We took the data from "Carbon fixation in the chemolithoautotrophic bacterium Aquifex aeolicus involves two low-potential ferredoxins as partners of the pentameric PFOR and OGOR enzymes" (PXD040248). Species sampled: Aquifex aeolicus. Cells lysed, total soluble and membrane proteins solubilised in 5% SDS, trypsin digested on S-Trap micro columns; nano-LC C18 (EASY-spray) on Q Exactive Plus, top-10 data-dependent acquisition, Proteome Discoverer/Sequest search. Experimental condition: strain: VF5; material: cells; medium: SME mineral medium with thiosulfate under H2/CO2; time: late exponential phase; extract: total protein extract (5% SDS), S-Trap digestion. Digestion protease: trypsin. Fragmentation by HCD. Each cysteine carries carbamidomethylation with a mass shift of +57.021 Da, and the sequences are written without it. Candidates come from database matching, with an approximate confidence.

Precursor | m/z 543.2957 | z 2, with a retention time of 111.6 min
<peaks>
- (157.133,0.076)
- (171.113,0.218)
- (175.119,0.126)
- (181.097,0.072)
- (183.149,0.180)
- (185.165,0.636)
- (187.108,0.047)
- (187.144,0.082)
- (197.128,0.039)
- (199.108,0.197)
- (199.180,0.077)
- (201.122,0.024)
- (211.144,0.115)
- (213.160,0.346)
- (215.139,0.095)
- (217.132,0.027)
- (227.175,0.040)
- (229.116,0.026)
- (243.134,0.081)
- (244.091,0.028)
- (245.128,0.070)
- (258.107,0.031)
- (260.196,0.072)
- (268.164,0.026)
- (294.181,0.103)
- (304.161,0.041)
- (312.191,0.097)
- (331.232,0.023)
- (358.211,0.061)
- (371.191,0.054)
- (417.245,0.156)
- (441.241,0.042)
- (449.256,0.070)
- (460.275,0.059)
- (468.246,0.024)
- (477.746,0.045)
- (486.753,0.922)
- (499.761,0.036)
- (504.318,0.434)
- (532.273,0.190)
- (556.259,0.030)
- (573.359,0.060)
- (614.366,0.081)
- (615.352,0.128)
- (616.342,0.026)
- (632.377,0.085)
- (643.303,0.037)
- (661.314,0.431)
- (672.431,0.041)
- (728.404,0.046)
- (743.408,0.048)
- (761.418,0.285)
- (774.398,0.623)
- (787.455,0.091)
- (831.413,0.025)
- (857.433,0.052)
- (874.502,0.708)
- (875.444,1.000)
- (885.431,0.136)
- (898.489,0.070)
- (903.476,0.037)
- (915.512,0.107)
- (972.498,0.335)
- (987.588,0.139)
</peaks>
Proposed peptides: {"LPTLEDLER": "99%"}
Theoretical neutral mass: 1084.5764 Da; Backbone bonds with an ion: 8 of 8; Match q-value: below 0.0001; Protein: NADH-quinone oxidoreductase subunit C/D 2 (nuoC2, O67335); Location: 179-187; Protein's organism: Aquifex aeolicus
Peak identities:
171.11  int PT-CO
175.12  y1
181.10  int PT-H2O
183.15  a2
187.14  int TL-CO
197.13  int TL-H2O
199.11  int PT
201.12  int DL-CO
211.14  b2
215.14  int TL
229.12  int DL
243.13  int LE
294.18  b3-H2O
304.16  y2
312.19  b3
417.25  y3
477.75  y8-H2O(2+)
486.75  y8(2+)
532.27  y4
556.26  int PTLED
643.30  y5-H2O
661.31  y5
774.40  y6
857.43  y7-H2O
875.44  y7
972.50  y8
Further peaks fit a co-eluting peptide: VLLEQPFIK (2+, m/z 543.83): b2 213.16, y2 260.20, y4 504.32, y5 632.38, y6 761.42, y7 874.50, y8 987.59